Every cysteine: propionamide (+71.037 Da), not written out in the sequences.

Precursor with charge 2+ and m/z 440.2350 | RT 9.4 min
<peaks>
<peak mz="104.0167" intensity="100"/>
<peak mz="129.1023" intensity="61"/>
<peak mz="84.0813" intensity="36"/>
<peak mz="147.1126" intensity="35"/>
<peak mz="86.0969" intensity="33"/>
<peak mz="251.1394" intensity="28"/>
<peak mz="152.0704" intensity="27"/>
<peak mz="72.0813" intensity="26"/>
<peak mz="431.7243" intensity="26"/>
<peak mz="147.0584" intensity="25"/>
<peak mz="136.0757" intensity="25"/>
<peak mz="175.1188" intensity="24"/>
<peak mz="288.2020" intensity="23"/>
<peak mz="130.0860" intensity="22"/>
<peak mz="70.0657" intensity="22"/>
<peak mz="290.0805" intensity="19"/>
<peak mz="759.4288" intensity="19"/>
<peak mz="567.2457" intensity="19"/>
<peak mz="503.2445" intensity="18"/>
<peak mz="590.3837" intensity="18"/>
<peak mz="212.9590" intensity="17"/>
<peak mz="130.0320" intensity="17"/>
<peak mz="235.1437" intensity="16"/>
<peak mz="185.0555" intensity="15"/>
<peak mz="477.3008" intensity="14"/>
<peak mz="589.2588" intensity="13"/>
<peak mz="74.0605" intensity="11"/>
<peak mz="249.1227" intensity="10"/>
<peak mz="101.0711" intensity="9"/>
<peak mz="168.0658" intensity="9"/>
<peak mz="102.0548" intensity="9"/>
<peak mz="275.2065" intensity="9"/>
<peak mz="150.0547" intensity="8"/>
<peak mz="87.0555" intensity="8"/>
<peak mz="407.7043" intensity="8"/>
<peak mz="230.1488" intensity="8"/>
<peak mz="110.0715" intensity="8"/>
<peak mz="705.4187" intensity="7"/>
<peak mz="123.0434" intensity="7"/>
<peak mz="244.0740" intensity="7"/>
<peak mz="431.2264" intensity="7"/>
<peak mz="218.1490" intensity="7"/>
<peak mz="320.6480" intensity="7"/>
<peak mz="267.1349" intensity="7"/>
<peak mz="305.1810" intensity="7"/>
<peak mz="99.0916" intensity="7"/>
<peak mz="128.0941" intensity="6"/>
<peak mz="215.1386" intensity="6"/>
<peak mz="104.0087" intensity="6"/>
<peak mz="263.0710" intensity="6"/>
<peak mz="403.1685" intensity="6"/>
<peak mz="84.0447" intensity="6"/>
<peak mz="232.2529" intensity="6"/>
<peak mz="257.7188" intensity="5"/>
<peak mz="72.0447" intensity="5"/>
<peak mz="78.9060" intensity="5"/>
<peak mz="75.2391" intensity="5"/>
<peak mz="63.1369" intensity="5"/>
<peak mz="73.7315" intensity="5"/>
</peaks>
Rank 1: CDLTTKK (secure)
Modifications: only the fixed ones; Chemical formula: C36H66N10O13S; Matched intensity: 36%; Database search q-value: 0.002; Residues whose order the peaks leave open: none
Peaks accounted for: imm. T at 74.06; imm. K-NH3 at 84.08; imm. L/I at 86.10; y1-H2O at 129.10; y1-NH3 at 130.09; a1 at 147.06; y1 at 147.11; y4-H2O++ at 230.15; y2 at 275.21; b2 at 290.08; b3 at 403.17; prec-H2O++ at 431.23; prec-NH3++ at 431.72; y4 at 477.30; y5 at 590.38; y6 at 705.42

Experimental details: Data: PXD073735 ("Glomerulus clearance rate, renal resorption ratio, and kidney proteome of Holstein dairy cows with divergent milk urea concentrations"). The sample was prepared from Bos taurus. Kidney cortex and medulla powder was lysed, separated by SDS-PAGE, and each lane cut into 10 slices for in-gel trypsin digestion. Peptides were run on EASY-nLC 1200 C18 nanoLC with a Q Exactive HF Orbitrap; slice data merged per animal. Conditions of this sample: strain: German Holstein; material: kidney cortex and medulla; medium: total mixed ration, 15% crude protein. Digest: trypsin. The mass spectrometer used for acquisition was Q Exactive HF.